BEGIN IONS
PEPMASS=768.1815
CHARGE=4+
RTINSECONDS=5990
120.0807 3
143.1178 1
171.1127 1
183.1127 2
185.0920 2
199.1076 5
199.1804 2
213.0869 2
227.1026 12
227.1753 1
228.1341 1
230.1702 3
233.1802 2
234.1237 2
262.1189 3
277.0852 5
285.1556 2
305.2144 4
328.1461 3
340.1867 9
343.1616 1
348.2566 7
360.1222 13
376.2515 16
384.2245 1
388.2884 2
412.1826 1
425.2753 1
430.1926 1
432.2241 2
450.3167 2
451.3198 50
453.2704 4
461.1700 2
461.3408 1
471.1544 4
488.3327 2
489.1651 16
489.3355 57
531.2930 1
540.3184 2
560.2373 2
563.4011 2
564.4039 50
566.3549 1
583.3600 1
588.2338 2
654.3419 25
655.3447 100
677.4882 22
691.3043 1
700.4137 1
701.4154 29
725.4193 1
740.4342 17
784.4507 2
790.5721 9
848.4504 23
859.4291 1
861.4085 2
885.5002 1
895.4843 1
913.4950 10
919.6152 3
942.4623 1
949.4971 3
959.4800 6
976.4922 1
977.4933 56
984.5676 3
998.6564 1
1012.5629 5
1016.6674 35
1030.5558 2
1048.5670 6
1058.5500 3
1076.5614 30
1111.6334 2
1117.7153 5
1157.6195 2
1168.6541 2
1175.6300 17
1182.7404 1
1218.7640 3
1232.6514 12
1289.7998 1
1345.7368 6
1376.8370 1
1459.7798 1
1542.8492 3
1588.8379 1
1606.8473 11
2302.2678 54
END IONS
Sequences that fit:
  [TMTpro]-ALPDM[Oxidation]EVVGLNFSSATTPELLLK[TMTpro] (very high)
Mods: a TMTpro tag on the N-terminus, oxidation on M5 and a TMTpro tag on K23 | Chemical formula: C126[13C]14H231N27[15N]4O42S | Mass error: +0.1 ppm | Bonds covered: 21 of 22 | Precursor neutral mass: 3068.697 Da
Fragment annotation:
* 489.34 = b2
* 977.49 = b6
* 564.40 = y2
* 451.32 = y1
* 1016.67 = y6
* 1076.56 = b7
* 701.42 = b4
* 848.45 = b5
* 677.49 = y3
* 1175.63 = b8
* 376.25 = b1
* 489.17 = internal PDM[Oxidation]E
* 360.12 = internal PDM[Oxidation]
* 227.10 = internal PE
* 1232.65 = b9
* 1606.85 = b12
* 913.50 = b6-CH4SO
* 340.19 = internal PEL
* 790.57 = y4
* 348.26 = a1
* 1048.57 = a7
* 959.48 = b6-H2O
* 1345.74 = b10
* 1012.56 = b7-CH4SO
* 277.09 = internal M[Oxidation]E
* 1117.72 = y7
* 199.11 = internal TP
* 305.21 = tag ion
* 453.27 = internal PELL
* 949.50 = a6
* 120.08 = imm F
* 1058.55 = b7-H2O
* 919.62 = y5
* 1218.76 = y8
* 262.12 = internal NF
* 1542.85 = b12-CH4SO
* 199.18 = internal LL-CO
* 285.16 = internal GLN
* 185.09 = internal PD-CO
* 1157.62 = b8-H2O
* 1111.63 = y18++
* 213.09 = internal PD
* 432.22 = internal GLNF
* 1168.65 = b9-CH4SO
* 588.23 = internal PDM[Oxidation]EV
* 234.12 = internal NF-CO
* 784.45 = b5-CH4SO
* 143.12 = internal GL-CO
* 384.22 = internal VGLN
* 461.34 = a2
* 1588.84 = b12-H2O
* 228.13 = internal LN
* 1459.78 = b11
* 171.11 = internal GL
* 1289.80 = y9
* 227.18 = internal LL
* 998.66 = y6-H2O
* 566.35 = internal PELLL
* 1376.84 = y10

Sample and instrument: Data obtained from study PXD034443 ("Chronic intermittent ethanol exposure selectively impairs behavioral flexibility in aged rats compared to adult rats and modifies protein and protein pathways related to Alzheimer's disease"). Sample from Rattus norvegicus. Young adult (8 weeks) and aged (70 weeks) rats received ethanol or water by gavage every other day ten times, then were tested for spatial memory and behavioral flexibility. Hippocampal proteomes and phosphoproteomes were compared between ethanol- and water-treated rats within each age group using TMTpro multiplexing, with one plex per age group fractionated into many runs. Sample conditions: material: hippocampus; time: aged (70 weeks old at start); tmt mix: ethanol gavage and water gavage rats; fraction: 9. Proteolysis was carried out with trypsin. The peptides were measured on Q Exactive HF.